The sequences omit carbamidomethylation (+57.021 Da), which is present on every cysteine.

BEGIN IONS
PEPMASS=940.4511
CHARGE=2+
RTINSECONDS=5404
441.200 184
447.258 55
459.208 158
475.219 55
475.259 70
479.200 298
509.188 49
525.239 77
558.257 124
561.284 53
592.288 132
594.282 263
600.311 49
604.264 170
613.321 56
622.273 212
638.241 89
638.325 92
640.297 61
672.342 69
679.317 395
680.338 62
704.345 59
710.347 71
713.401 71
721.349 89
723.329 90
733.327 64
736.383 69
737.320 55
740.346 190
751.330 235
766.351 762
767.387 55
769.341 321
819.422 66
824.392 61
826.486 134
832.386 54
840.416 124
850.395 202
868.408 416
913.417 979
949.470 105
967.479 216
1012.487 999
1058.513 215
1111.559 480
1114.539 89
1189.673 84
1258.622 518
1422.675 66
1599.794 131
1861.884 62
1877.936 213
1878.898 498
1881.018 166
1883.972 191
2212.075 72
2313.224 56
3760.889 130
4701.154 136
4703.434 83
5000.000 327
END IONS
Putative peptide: ETLDYFVVFSSISCGR (prob. 0.99)
Mods: only the fixed ones
Molecular formula: C84H126N20O27S
Mass error: +2.9 ppm
Intensity explained: 59%
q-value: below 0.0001
Observed mass: 1878.888 Da
Residues whose order the peaks leave open: E1-D4, S13-R16
What each peak is: 1012.487 y9, 913.417 y8, 766.351 y7, 1258.622 y11, 1111.559 y10, 868.408 b7, 679.317 y6, 769.341 b6, 479.200 y4, 751.330 b6-H2O, 967.479 b8, 622.273 b5, 850.395 b7-H2O, 441.200 b4-H2O, 604.264 b5-H2O, 459.208 b4, 592.288 y5, 840.416 a7, 949.470 b8-H2O, 1114.539 b9

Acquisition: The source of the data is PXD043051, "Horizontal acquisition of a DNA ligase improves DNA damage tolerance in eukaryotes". Source organism: Adineta vaga. Conditions of this sample: material: whole animal soluble protein extract. Protease for the digest: trypsin. What were the spectra measured on? timsTOF Pro.